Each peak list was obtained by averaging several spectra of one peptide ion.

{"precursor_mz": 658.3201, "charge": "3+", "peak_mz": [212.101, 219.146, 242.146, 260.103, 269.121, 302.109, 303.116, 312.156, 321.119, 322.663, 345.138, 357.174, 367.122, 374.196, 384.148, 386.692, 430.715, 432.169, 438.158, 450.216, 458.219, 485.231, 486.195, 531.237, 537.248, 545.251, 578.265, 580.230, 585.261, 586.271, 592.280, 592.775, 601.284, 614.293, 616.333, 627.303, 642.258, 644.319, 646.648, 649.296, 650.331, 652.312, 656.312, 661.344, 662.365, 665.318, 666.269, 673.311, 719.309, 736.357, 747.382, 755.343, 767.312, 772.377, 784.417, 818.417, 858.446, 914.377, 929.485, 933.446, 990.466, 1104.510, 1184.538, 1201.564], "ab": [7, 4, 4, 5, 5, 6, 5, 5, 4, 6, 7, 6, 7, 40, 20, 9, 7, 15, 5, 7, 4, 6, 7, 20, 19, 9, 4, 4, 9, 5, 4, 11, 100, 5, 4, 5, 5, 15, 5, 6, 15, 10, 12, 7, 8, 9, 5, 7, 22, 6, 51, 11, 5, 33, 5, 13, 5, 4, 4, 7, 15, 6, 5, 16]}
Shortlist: {"VSTNELQPNGDAPISSTDK": "99%"}
Calculated monoisotopic mass: 1971.9385 Da
Explained intensity: 69%
Bonds covered: 11 of 18
Order taken from the database: V1-E5, S16-K19
Peak identities:
y4 450.216
y5 537.248
y6 650.331
y7 747.382
y7^2+ 374.196
y8 818.417
y9 933.446
y10 990.466
y11 1104.510
y12 1201.564
y12^2+ 601.284
y13^2+ 665.318
b5 531.237
b6 644.319
b7 772.377
y9-18^2+ 458.219
y12-17 1184.538
y12-18^2+ 592.280
y12-17^2+ 592.775
y13-18^2+ 656.312
a6 616.333
prec-18^3+ 652.312
int(PN) 212.101
int(LQ) 242.146
int(PNG) 269.121
int(TNE) 345.138
int(NEL) 357.174
int(PNGD) 384.148
int(STNE) 432.169
int(NELQ) 485.231

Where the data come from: Sample: Zea mays. MS/MS fragmentation: CID.